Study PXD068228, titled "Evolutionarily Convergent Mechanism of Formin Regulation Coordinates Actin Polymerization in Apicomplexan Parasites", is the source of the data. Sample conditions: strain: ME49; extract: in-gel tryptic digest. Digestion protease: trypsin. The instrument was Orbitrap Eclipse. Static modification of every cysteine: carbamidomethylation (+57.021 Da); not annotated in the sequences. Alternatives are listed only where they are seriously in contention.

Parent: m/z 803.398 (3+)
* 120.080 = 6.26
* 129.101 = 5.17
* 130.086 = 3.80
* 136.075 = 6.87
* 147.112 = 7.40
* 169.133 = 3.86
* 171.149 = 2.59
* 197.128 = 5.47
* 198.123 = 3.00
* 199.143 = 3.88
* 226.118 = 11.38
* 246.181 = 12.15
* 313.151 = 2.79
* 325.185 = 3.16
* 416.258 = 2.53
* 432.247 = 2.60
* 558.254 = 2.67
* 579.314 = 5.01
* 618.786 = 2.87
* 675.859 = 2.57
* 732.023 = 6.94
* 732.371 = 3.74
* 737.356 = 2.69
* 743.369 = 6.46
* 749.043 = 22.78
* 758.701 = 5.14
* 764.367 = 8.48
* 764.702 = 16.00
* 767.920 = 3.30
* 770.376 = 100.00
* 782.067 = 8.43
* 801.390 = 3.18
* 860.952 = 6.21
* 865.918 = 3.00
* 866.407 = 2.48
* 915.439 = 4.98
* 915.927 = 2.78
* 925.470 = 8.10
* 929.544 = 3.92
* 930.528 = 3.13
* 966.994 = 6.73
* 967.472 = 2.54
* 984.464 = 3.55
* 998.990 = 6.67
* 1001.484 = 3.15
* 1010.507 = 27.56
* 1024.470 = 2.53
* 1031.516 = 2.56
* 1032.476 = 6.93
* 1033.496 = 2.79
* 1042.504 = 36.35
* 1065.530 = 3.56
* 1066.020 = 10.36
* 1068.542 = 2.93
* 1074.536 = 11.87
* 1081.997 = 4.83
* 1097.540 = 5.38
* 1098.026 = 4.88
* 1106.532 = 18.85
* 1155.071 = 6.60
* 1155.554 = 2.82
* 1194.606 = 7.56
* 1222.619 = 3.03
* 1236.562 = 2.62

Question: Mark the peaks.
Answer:
  147.112 y1 +K
  246.181 y2 +V
  432.247 y4 +GE
  579.314 y5 +F
  984.464 y8 +FEE
  1097.540 y9 +I
  1194.606 y10 +P
  675.859 y11^2+ +R
  767.920 y13^2+ +AL
  860.952 y15^2+ +DA
  925.470 y16^2+ +E
  998.990 y17^2+ +M[+15.9949]
  1042.504 y18^2+ +S
  1106.532 y19^2+ +Q
  1155.071 y20^2+ +P
  770.376 y20^3+
  197.128 b2 +VP
  325.185 b3 +Q
  915.439 b16^2+
  1081.997 b19^2+ +FGE
  129.101 y1-H2O
  130.086 y1-NH3
  966.994 y17-CH4SO^2+
  1010.507 y18-CH4SO^2+
  1033.496 y18-H2O^2+
  1074.536 y19-CH4SO^2+
  1098.026 y19-NH3^2+
  169.133 a2
  782.067 precursor-CH4SO^3+
  313.151 internal PQS
  120.080 imm. F

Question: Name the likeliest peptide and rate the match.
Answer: VPQSM[+15.9949]EDAALRPIFEEFGEVK
Match confidence: firm